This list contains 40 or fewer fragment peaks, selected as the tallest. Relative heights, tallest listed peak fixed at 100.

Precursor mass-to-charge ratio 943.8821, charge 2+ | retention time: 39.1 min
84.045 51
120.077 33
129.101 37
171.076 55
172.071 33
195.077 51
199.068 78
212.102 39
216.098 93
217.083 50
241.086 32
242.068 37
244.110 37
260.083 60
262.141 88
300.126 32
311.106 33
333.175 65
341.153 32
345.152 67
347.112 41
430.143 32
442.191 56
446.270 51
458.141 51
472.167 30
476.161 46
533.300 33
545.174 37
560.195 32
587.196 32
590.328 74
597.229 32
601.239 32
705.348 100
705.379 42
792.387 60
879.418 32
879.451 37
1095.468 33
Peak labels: 262.141: y2 +DK; 333.175: y3 +A; 446.270: y4 +L; 533.300: y5 +S; 590.328: y6 +G; 705.348: y7 +D; 792.387: y8 +S; 879.418: y9 +S; 1095.468: y11 +SE; 129.101: y1-H2O; 430.143: b5-H2O; 545.174: b6-NH3; 84.045: imm. E-H2O
Interpretation: MDSGGNETSESSDGSLADK (confidence 99%)
Mods: none; Elemental formula: C71H115N21O37S; Monoisotopic mass: 1885.7483 Da; Error: +0.7 ppm; Bond coverage: 9 of 18; Measured neutral mass: 1885.750 Da; Order not shown by the fragments: M1-T8, S9-E10, D18-K19

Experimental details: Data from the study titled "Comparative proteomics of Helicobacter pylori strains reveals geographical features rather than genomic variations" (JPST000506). Sample details: organism: Helicobacter pylori. The proteins underwent trypsin digestion.